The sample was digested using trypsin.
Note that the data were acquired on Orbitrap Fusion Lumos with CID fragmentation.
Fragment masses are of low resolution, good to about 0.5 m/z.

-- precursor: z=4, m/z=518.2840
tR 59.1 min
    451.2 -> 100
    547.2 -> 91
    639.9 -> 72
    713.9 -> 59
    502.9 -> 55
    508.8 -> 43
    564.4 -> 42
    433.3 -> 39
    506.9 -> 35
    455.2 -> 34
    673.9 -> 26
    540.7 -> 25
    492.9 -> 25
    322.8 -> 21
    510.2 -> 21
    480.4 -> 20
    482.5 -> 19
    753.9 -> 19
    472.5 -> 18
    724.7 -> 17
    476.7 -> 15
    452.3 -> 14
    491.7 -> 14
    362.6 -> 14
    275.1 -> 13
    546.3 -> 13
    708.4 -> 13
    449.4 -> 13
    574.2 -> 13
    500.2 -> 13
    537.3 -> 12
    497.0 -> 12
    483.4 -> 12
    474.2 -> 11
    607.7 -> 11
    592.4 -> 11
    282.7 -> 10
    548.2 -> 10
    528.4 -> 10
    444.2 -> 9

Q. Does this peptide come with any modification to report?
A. Yes, modified as follows: a TMTpro tag on the N-terminus, carbamidomethylation on C10 and a TMTpro tag on K12.

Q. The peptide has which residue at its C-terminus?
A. K, that is, lysine.

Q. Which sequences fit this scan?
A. (+304.21)-ELPPDQAQYC(+57.02)IK(+304.21), probability 99%

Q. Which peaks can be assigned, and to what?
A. 451.2: y1; 564.4: y2; 607.7: y7++; 713.9: y9++; 547.2: b2; 492.9: b6++; 528.4: b7++; 592.4: b8++; 673.9: b9++; 433.3: y1-H2O; 452.3: y1 M+1; 548.2: b2 M+1

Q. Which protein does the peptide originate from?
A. Alpha-actinin-2 (ACTN2, P35609), residues 853 to 864.